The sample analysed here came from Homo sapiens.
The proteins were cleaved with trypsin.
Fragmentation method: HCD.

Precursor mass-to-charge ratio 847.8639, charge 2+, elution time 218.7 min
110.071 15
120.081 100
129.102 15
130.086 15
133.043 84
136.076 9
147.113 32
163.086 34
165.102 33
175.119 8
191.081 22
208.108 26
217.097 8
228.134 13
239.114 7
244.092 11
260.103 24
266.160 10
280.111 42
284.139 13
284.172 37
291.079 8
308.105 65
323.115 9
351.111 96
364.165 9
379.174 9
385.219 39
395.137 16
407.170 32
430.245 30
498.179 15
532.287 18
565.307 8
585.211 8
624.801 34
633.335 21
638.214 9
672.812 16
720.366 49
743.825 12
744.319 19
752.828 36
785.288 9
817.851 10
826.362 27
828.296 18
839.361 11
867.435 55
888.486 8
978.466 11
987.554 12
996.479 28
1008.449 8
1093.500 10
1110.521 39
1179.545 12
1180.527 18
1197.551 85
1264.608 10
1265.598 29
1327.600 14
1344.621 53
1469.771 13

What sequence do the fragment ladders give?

Neutral mass 1693.713 Da (precursor m/z 847.8639, 2+).

y series, C-terminal residue first, counted from water plus a proton (19.018):
y1 147.113: +128.095 = K
y2 284.172: +137.059 = H
y3 385.219: +101.047 = T
y4 532.287: +147.068 = F
y5 633.335: +101.048 = T
y6 720.366: +87.031 = S
y7 867.435: +147.069 = F
y8 996.479: +129.044 = E
y9 1110.521: +114.042 = N
y10 1197.551: +87.030 = S
y11 1344.621: +147.070 = F
Step from the last y ion to MH+: 350.10 = an unassigned stretch

b fragments, read from the N-terminus, starting with one proton (1.007):
b1 191.081: +190.074 = F with the terminal +43.01
b2 351.111: +160.030 = C(+57.02)
b3 498.179: +147.068 = F
b4 585.211: +87.032 = S
b6 828.296: +243.085 = possibly D + Q, or E + N, or G + W

For the matched peptide, [+43.0058]-FC[+57.0215]FSNEFSTFTHK, the calculated mass is 1693.719 Da.

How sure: firm
Identified fragments: imm. F at 120.081, b2 at 351.111, y10 at 1197.551, imm. C(cam) at 133.043, internal-C[+57.0215]F at 308.105, y7 at 867.435, y11 at 1344.621, y6 at 720.366, internal-C[+57.0215]F-CO at 280.111, y3 at 385.219, y9 at 1110.521, y2 at 284.172, y12(2+) at 752.828, a1 at 163.086, y1 at 147.113, y8 at 996.479, b1 at 191.081, y5 at 633.335, y12-NH3(2+) at 744.319, y4 at 532.287, y10-NH3 at 1180.527, b6 at 828.296, y11(2+) at 672.812, internal-C[+57.0215]FS at 395.137, b3 at 498.179, y1-H2O at 129.102, imm. H at 110.071, y1-NH3 at 130.086, y11-NH3 at 1327.600, y10-H2O at 1179.545, y12-H2O(2+) at 743.825, y8-H2O at 978.466, internal-NE at 244.092, y2-H2O at 266.160, y9-NH3 at 1093.500, a2 at 323.115, b4 at 585.211, internal-TH at 239.114